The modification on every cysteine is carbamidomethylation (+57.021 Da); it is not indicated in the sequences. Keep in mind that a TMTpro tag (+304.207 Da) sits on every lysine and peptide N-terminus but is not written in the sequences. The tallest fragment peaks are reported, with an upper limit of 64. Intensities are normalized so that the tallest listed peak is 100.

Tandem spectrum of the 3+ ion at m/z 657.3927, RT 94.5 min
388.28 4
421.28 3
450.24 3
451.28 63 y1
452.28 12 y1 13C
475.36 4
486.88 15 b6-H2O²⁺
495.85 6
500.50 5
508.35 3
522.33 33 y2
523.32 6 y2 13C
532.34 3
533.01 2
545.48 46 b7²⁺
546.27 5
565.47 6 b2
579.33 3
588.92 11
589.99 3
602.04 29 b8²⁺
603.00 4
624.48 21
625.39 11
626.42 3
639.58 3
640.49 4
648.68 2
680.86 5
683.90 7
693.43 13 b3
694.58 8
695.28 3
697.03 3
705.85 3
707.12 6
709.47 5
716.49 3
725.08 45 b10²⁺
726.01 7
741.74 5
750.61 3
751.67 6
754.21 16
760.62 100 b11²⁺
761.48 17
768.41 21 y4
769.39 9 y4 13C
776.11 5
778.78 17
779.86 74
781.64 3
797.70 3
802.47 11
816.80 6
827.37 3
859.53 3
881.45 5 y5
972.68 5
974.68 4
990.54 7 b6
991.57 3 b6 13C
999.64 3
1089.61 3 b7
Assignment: LFQPSLVLDMAK - very high, 99%
Chemical formula: C79[13C]14H154N16[15N]4O23S; Theoretical neutral mass: 1969.1568 Da; Mass error: -0.2 ppm; Backbone bonds with an ion: 7 of 11; Organism: Homo sapiens; Precursor neutral mass: 1969.156 Da; Cleavage: one end was not made by the enzyme; Order taken from the database: L1-F2, P4-L6, D9-M10

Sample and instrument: Species sampled: Homo sapiens. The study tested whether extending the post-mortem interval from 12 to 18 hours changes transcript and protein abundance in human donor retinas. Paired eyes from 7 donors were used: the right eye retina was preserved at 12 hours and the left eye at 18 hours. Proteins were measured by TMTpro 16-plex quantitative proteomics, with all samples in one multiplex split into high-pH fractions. Sample conditions: material: retina (macular punch inferior to fovea); mixed in multiplex: post-mortem interval 12 h and 18 h, 7 donors; fraction: high pH fraction 35% acetonitrile. The peptides come from proteins digested with trypsin. MS2 spectra: CID, acquired on Orbitrap Eclipse. Expect fragment mass errors of up to 0.5 m/z.